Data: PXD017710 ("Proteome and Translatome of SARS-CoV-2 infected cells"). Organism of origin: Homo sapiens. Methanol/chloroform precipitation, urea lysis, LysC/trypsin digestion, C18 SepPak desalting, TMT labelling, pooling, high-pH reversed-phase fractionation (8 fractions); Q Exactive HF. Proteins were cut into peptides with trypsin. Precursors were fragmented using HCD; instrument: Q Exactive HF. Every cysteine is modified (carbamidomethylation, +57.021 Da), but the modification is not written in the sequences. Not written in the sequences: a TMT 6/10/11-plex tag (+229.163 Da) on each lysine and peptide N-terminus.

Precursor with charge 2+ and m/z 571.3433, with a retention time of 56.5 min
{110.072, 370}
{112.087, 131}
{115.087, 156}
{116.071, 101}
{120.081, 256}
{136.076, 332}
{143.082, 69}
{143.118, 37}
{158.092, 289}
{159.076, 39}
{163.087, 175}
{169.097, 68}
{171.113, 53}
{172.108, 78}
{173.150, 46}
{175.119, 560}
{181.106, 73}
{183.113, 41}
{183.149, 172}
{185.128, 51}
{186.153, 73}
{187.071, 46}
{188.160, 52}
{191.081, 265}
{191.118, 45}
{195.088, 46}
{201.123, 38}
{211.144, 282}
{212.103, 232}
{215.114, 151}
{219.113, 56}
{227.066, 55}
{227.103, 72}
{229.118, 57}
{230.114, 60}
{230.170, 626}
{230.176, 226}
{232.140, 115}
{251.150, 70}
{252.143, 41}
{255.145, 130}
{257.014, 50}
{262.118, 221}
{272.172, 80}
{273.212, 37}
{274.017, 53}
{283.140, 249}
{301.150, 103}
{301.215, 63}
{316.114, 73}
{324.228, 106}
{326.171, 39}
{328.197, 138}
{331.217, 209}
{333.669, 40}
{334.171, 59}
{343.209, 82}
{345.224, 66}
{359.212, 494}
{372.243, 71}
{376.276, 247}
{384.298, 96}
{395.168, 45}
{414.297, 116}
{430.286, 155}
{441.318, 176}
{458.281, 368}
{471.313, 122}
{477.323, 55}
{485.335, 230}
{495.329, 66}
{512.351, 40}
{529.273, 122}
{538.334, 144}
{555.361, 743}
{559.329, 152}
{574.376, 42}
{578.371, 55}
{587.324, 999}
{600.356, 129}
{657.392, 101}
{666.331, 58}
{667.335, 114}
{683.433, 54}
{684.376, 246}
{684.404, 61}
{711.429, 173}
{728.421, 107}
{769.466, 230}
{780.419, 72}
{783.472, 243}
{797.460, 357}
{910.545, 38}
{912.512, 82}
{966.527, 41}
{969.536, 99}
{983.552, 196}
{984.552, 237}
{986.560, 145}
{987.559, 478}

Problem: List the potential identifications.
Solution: EVEPLLGR
ID confidence: 99%

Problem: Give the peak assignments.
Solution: 112.087 (imm. R-NH3); 158.092 (y1-NH3+); 175.119 (y1+); 215.114 (y2-NH3+); 230.170 (intact tag); 232.140 (y2+); 324.228 (int PLL); 326.171 (int VEP); 328.197 (y3-NH3+); 331.217 (a1+); 345.224 (y3+); 359.212 (b1+); 430.286 (a2+); 458.281 (b2+); 538.334 (y5-NH3+); 555.361 (y5+); 559.329 (a3+); 587.324 (b3+); 684.376 (b4+); 684.404 (y6+); 769.466 (a5+); 783.472 (y7+); 797.460 (b5+); 910.545 (b6+)